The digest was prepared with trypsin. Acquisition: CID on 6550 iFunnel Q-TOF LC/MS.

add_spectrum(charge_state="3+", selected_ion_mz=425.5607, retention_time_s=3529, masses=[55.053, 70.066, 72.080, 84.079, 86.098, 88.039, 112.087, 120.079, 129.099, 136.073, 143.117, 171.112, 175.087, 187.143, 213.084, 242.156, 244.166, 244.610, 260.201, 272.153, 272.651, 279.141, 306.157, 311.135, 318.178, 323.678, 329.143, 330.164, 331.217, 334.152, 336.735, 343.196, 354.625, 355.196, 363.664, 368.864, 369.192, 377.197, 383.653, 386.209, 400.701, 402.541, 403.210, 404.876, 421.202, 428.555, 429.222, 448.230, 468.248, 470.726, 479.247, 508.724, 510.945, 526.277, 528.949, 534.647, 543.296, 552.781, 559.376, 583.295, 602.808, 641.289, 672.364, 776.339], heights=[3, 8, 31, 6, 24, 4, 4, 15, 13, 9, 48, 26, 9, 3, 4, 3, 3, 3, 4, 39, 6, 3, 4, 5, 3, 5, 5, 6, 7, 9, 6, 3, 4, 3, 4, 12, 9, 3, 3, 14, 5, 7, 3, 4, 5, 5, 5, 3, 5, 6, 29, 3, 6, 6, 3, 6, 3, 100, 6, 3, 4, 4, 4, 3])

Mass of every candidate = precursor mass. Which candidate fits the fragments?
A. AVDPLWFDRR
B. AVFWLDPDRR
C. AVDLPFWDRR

B, AVFWLDPDRR. Matching b and y ions: 3 for A, 8 for B and 3 for C.

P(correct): 98%
Ion assignments:
- immonium P, 70.07
- immonium V, 72.08
- immonium L/I, 86.10
- immonium D, 88.04
- immonium R-NH3, 112.09
- immonium F, 120.08
- a2, 143.12
- b2, 171.11
- y4^2, 272.15
- int. FW-CO, 306.16
- b3, 318.18
- y2, 331.22
- int. FW, 334.15
- y6-H2O^2, 377.20
- y6^2, 386.21
- y3-NH3, 429.22
- y7^2, 479.25
- y4-NH3, 526.28
- y4, 543.30
- y8^2, 552.78
- y5-NH3, 641.29